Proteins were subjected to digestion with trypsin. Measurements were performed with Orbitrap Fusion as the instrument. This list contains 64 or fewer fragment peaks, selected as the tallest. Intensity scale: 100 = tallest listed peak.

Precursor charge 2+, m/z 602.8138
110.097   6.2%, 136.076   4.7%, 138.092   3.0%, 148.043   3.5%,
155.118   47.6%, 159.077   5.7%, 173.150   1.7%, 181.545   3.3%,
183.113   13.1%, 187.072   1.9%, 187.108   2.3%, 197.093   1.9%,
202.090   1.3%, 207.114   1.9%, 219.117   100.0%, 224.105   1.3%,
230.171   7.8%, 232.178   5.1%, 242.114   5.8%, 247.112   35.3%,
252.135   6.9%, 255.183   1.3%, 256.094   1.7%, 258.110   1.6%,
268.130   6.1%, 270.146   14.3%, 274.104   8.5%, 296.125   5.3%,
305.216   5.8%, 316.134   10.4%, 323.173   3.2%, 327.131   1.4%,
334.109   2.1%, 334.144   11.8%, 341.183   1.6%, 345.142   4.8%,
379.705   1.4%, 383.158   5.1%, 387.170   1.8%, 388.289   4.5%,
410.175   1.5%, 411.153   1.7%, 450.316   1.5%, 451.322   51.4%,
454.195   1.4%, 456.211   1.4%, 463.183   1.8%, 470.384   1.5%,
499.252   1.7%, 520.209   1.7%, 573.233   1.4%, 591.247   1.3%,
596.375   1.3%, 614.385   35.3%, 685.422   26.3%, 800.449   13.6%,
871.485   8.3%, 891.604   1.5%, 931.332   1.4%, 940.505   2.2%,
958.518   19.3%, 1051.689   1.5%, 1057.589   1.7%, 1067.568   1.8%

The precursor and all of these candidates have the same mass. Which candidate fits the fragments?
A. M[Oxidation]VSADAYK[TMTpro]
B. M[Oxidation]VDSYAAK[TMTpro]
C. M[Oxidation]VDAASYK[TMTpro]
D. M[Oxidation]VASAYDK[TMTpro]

A; M[Oxidation]VSADAYK[TMTpro]. Series b and y, matched ions: 11 for A, 4 for B, 6 for C and 5 for D.

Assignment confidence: secure
What each peak is: imm Y at 136.076 | internal SA at 159.077 | b2-CH4SO at 183.113 | internal AD at 187.072 | internal VS at 187.108 | a2 at 219.117 | b2 at 247.112 | internal SAD-H2O at 256.094 | internal ADA at 258.110 | b3-CH4SO at 270.146 | internal SAD at 274.104 | intact tag at 305.216 | b3-H2O at 316.134 | b3 at 334.144 | b4-CH4SO at 341.183 | internal SADA at 345.142 | b4-H2O at 387.170 | y1 at 451.322 | b5-CH4SO at 456.211 | b5 at 520.209 | b6-H2O at 573.233 | b6 at 591.247 | y2-H2O at 596.375 | y2 at 614.385 | y3 at 685.422 | y4 at 800.449 | y5 at 871.485 | y6-H2O at 940.505 | y6 at 958.518 | y7 at 1057.589